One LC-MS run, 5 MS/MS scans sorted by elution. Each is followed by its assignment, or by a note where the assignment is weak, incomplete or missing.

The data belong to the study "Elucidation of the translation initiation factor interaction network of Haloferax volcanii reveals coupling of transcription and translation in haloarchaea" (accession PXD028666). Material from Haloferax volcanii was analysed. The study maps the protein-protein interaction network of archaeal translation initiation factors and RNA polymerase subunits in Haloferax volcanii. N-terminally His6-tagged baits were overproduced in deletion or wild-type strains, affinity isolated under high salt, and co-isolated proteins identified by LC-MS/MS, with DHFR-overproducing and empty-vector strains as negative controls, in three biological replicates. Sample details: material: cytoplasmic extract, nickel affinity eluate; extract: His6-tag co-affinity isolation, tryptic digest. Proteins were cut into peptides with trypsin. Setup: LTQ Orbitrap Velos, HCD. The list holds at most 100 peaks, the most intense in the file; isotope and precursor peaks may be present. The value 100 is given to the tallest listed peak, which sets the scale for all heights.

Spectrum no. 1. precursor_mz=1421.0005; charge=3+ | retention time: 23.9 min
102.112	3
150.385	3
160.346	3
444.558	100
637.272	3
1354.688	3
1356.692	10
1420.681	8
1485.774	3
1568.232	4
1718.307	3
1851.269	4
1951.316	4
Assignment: DAYADLGATTQEAMDIAETSM(ox)DIVRTFVPDETLN(deam)DRLR
Confidence: 55%
Not ruled out: n/a
Measured neutral mass: 4259.980 Da
Peak identities:
m/z 1354.688: y23 2+

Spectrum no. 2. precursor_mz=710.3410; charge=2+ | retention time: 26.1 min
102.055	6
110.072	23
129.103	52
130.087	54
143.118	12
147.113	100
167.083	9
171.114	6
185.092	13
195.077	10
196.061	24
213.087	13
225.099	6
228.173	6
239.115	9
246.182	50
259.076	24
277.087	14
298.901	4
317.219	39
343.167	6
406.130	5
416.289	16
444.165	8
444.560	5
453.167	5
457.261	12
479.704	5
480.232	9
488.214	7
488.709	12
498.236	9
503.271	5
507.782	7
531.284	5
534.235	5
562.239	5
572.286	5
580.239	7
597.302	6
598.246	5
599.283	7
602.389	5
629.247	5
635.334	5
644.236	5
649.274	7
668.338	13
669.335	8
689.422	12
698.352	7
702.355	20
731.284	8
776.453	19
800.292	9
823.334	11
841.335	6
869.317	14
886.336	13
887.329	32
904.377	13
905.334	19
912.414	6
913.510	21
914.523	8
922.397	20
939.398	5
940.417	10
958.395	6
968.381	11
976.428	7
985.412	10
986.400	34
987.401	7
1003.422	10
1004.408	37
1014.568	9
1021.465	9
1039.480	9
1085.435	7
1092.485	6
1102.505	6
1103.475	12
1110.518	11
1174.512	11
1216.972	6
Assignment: EM(ox)Q(deam)THSSSVVAVK
Confidence: 99%
Not ruled out: n/a
PTMs: oxidation on M2 and deamidation on Q3 | Explained intensity: 66% | Cleavages seen: 11 of 12 | Measured neutral mass: 1418.667 Da
Peak identities:
m/z 102.055: a1
m/z 110.072: immonium H
m/z 129.103: y1-H2O
m/z 130.087: y1-NH3
m/z 143.118: int(VA-CO)
m/z 147.113: y1
m/z 171.114: int(VA)
m/z 213.087: b2-CH4SO
m/z 225.099: int(HS)
m/z 228.173: y2-H2O
m/z 239.115: int(TH)
m/z 246.182: y2
m/z 259.076: b2-H2O
m/z 277.087: b2
m/z 317.219: y3
m/z 406.130: b3
m/z 416.289: y4
m/z 444.165: b8-H2O 2+
m/z 453.167: b8 2+
m/z 457.261: y9 2+
m/z 507.782: y10 2+
m/z 580.239: b5-CH4SO
m/z 602.389: y6
m/z 644.236: b5
m/z 689.422: y7
m/z 776.453: y8
m/z 800.292: b7-H2O
m/z 841.335: b8-CH4SO
m/z 887.329: b8-H2O
m/z 905.334: b8
m/z 913.510: y9
m/z 914.523: y9 13C
m/z 940.417: b9-CH4SO
m/z 986.400: b9-H2O
m/z 987.401: b9-H2O 13C
m/z 1004.408: b9
m/z 1014.568: y10
m/z 1039.480: b10-CH4SO
m/z 1103.475: b10
m/z 1110.518: b11-CH4SO
m/z 1174.512: b11

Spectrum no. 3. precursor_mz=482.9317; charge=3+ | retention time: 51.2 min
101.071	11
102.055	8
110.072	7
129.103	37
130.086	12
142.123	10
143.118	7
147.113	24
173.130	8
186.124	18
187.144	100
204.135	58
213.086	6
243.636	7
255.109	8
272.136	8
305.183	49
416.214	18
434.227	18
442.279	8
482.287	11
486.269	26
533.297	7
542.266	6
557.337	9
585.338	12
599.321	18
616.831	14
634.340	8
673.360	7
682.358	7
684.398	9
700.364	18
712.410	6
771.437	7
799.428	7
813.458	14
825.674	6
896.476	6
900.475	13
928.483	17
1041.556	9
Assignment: TIDRVVETVETGK
Confidence: 99%
Not ruled out: n/a
PTMs: none | Explained intensity: 70% | Cleavages seen: 10 of 12 | Measured neutral mass: 1445.773 Da
Peak identities:
m/z 102.055: immonium E
m/z 129.103: y1-H2O
m/z 130.086: y1-NH3
m/z 147.113: y1
m/z 186.124: y2-H2O
m/z 187.144: a2
m/z 204.135: y2
m/z 243.636: b4 2+
m/z 272.136: int(DR)
m/z 305.183: y3
m/z 416.214: y4-H2O
m/z 434.227: y4
m/z 486.269: b4
m/z 533.297: y5
m/z 557.337: a5
m/z 585.338: b5
m/z 616.831: y11 2+
m/z 634.340: y6
m/z 684.398: b6
m/z 813.458: b7
m/z 896.476: b8-H2O

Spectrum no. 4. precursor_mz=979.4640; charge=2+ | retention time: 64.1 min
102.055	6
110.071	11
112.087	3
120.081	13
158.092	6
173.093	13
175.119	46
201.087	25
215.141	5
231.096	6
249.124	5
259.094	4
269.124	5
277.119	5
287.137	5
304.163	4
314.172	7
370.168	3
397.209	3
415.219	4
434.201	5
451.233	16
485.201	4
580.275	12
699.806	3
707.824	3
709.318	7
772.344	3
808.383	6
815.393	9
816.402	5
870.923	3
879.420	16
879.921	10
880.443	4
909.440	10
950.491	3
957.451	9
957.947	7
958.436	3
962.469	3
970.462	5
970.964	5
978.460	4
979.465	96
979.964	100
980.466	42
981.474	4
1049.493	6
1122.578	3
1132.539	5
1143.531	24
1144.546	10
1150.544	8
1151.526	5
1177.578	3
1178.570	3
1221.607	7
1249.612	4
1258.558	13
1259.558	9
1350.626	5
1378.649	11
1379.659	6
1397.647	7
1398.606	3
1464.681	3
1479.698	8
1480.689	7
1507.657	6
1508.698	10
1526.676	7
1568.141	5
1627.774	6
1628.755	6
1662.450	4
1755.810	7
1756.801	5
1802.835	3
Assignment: AELTERDYATVEEFER
Confidence: 99%
Not ruled out: n/a
PTMs: none | Explained intensity: 81% | Cleavages seen: 13 of 15 | Measured neutral mass: 1956.913 Da
Peak identities:
m/z 102.055: immonium E
m/z 112.087: immonium R-NH3
m/z 120.081: immonium F
m/z 158.092: y1-NH3
m/z 173.093: a2
m/z 175.119: y1
m/z 201.087: b2
m/z 215.141: int(LT)
m/z 231.096: int(TE)
m/z 249.124: int(EF-CO)
m/z 259.094: int(EE)
m/z 277.119: int(EF)
m/z 287.137: y2-NH3
m/z 304.163: y2
m/z 314.172: b3
m/z 397.209: b4-H2O
m/z 415.219: b4
m/z 434.201: y3-NH3
m/z 451.233: y3
m/z 580.275: y4
m/z 707.824: y11 2+
m/z 709.318: y5
m/z 772.344: y12 2+
m/z 808.383: y6
m/z 815.393: b7
m/z 816.402: b7 13C
m/z 870.923: y14-NH3 2+
m/z 879.420: y14 2+
m/z 879.921: y14 2+ 13C
m/z 909.440: y7
m/z 962.469: y8-H2O
m/z 970.462: prec-H2O 2+
m/z 970.964: prec-H2O 2+ 13C
m/z 979.465: prec 2+
m/z 979.964: prec 2+ 13C
m/z 980.466: prec 2+ 13C2
m/z 1049.493: b9
m/z 1132.539: b10-H2O
m/z 1143.531: y9
m/z 1144.546: y9 13C
m/z 1150.544: b10
m/z 1221.607: a11
m/z 1249.612: b11
m/z 1258.558: y10
m/z 1259.558: y10 13C
m/z 1378.649: b12
m/z 1379.659: b12 13C
m/z 1397.647: y11-NH3
m/z 1526.676: y12-NH3

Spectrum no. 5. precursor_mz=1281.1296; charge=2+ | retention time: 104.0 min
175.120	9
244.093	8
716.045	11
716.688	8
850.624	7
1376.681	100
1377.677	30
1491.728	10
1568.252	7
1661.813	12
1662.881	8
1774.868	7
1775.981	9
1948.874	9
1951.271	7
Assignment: DQGETVGVIAVDPSSPYTGGAVLGDR at M+1
Confidence: 60%
Not ruled out: n/a
Measured neutral mass: 2560.245 Da (M+1 peak)
Peak identities:
m/z 175.120: y1
m/z 244.093: b2
m/z 1376.681: y14
m/z 1377.677: y14 13C
m/z 1491.728: y15
m/z 1661.813: y17
m/z 1774.868: y18